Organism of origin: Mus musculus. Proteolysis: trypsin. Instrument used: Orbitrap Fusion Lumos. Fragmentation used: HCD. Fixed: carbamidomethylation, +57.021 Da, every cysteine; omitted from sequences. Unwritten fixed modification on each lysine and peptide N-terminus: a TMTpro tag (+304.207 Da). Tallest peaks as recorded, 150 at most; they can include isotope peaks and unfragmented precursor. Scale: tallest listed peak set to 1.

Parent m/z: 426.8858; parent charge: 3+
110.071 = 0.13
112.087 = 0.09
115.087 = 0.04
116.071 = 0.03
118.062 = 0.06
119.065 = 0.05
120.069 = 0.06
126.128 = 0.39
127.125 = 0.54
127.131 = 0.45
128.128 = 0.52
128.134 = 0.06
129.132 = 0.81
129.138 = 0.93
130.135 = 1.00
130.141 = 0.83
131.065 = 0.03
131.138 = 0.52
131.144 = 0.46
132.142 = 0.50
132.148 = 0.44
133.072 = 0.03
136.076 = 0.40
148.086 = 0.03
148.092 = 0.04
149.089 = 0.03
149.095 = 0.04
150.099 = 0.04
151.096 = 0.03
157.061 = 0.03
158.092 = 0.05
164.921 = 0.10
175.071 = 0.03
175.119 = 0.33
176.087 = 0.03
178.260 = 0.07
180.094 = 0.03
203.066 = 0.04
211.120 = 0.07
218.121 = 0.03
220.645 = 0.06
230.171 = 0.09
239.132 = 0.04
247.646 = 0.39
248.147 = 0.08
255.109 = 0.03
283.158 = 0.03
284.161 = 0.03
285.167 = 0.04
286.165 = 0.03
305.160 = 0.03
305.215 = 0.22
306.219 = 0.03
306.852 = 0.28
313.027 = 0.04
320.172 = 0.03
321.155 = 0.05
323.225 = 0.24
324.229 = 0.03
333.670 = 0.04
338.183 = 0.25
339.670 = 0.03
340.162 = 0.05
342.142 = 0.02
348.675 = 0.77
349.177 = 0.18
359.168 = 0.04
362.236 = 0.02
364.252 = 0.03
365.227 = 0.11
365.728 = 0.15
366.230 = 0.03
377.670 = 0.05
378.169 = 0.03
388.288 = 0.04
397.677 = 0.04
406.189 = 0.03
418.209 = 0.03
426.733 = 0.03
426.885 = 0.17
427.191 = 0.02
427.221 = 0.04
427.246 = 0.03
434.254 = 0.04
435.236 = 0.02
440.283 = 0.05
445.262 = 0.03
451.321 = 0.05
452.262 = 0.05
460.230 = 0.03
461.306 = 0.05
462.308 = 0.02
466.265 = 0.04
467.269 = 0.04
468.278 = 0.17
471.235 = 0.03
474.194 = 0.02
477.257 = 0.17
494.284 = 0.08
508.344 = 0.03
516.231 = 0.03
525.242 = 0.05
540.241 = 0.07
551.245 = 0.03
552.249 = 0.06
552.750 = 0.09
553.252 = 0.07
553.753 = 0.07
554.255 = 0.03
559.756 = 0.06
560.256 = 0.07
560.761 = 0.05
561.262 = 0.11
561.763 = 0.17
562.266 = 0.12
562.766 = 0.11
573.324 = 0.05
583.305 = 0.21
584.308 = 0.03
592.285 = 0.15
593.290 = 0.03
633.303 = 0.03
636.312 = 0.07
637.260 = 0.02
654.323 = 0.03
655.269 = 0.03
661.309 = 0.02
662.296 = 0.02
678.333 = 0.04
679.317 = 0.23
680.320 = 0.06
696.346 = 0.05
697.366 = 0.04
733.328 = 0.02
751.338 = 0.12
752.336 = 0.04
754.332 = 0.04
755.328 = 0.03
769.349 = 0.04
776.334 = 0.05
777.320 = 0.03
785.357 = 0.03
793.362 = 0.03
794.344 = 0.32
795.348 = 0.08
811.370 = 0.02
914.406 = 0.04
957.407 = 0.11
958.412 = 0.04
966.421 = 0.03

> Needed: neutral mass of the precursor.
The neutral mass is 1277.636 Da, from (m/z − 1.00728) × 3.

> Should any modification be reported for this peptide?
Negative.

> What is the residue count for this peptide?
Peptide length = 7 residues.

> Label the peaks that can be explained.
* 112.09 = immonium R-NH3
* 126.13 = reporter ion
* 127.13 = reporter ion
* 127.13 = reporter ion
* 128.13 = reporter ion
* 128.13 = reporter ion
* 129.13 = reporter ion
* 129.14 = reporter ion
* 130.14 = reporter ion
* 130.14 = reporter ion
* 131.14 = reporter ion
* 131.14 = reporter ion
* 132.14 = reporter ion
* 132.15 = reporter ion
* 136.08 = immonium Y
* 158.09 = y1-NH3
* 175.07 = internal DS-CO
* 175.12 = y1
* 203.07 = internal DS
* 239.13 = y3-NH3++
* 247.65 = y3++
* 248.15 = y3++ M+1
* 305.16 = y4++
* 305.22 = whole tag
* 306.22 = whole tag M+1
* 320.17 = y2-H2O
* 321.16 = y2-NH3
* 338.18 = y2
* 339.67 = y5-H2O++
* 340.16 = y5-NH3++
* 348.68 = y5++
* 349.18 = y5++ M+1
* 359.17 = internal SDR
* 397.68 = y6-NH3++
* 406.19 = y6++
* 426.89 = p+++
* 427.22 = p+++ M+1
* 440.28 = a1
* 468.28 = b1
* 471.24 = b5++
* 474.19 = internal DSDR
* 477.26 = y3-NH3
* 494.28 = y3
* 583.31 = b2
* 584.31 = b2 M+1
* 592.29 = y4-NH3
* 593.29 = y4-NH3 M+1
* 678.33 = y5-H2O
* 679.32 = y5-NH3
* 680.32 = y5-NH3 M+1
* 696.35 = y5
* 785.36 = b4
* 793.36 = y6-H2O
* 794.34 = y6-NH3
* 795.35 = y6-NH3 M+1
* 811.37 = y6

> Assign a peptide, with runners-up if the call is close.
YDSDRYR
Est. probability: 99%
Not ruled out: none

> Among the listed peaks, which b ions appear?
b1, b2, b4 and b5.

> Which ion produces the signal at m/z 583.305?
You are looking at b2 at m/z 583.305, which corresponds to the first 2 residues (YD), charge 1+.